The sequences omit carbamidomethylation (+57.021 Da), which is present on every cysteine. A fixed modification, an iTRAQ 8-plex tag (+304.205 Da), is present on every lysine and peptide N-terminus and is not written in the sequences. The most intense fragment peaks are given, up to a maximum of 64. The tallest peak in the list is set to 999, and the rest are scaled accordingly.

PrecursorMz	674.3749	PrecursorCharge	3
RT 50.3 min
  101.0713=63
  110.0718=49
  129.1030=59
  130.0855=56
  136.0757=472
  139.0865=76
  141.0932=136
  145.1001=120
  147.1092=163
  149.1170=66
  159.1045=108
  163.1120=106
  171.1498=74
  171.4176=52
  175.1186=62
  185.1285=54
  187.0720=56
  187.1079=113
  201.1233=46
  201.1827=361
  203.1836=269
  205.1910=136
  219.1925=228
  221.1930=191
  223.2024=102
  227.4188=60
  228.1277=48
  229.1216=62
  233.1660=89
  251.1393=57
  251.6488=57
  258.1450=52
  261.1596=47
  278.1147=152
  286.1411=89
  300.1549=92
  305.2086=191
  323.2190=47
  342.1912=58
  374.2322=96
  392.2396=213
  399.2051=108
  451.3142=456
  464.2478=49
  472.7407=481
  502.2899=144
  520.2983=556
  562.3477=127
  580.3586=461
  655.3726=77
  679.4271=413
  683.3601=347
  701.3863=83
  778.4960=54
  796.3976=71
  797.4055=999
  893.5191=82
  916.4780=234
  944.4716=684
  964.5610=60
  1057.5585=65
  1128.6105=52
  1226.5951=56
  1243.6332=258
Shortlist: {"SQYNFIADVVEK": "99%"}
Mods: only the fixed ones
Formula: C78[13C]14H145N21[15N]2O27
Theoretical neutral mass: 2020.1091 Da
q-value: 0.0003
Protein: Serine protease HTRA2, mitochondrial (HTRA2, A0A452EDF2)
Position in protein: 145-156
Organism: Capra hircus
Stretches of unproven order: none
Ion assignments: {"451.31": "y1", "580.36": "y2", "679.43": "y3", "778.50": "y4", "893.52": "y5", "964.56": "y6", "392.24": "b1", "520.30": "b2", "683.36": "b3", "797.41": "b4", "944.47": "b5", "1057.56": "b6", "1128.61": "b7", "1243.63": "b8", "562.35": "y2-H2O", "502.29": "b2-H2O", "1226.60": "b8-NH3", "655.37": "a3", "916.48": "a5", "185.13": "internal IA", "187.07": "internal AD", "233.17": "internal FI-CO", "261.16": "internal FI", "278.11": "internal YN", "286.14": "internal ADV", "300.15": "internal IAD", "101.07": "immonium Q", "136.08": "immonium Y", "305.21": "whole tag"}

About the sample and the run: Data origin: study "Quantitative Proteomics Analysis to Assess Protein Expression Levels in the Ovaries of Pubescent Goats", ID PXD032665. This sample is of Capra hircus origin. Conditions of this sample: strain: Anhui white goat; material: ovary; itraq mix: prepubertal and pubertal ovaries. The sample was digested using trypsin. Tandem mass spectra were obtained on Q Exactive HF.